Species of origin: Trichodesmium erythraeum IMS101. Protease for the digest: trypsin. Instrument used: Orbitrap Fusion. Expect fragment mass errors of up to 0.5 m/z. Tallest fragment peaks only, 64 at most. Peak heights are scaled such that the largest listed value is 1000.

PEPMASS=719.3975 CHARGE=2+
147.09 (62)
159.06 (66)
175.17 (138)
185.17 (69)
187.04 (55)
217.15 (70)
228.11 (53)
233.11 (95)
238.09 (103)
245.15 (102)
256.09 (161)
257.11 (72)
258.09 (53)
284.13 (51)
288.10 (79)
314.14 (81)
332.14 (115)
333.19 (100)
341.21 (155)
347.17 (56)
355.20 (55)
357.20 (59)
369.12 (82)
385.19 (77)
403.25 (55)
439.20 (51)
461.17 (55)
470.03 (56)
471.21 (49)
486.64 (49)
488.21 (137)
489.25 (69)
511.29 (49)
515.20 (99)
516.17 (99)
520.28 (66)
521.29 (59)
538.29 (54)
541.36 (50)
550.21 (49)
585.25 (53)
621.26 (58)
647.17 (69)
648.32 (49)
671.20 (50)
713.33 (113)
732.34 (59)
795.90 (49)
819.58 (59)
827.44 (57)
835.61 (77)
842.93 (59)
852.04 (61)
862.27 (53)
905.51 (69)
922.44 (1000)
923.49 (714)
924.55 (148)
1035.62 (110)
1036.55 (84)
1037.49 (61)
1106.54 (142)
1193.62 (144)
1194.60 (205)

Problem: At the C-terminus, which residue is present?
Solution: That is arginine (R).

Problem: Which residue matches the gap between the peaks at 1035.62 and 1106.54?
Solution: That is a gap of 70.92, so it matches alanine (A) (residue mass 71.04).

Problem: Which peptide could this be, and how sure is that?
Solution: FPSALPYFLGGLR
Assignment confidence: very strong

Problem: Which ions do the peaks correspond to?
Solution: 175.17 [y(1)], 288.10 [y(2)], 515.20 [y(5)], 922.44 [y(8)], 1035.62 [y(9)], 1106.54 [y(10)], 1193.62 [y(11)], 245.15 [b(2)], 332.14 [b(3)], 403.25 [b(4)], 516.17 [b(5)], 314.14 [b(3)-H2O], 217.15 [a(2)], 488.21 [a(5)]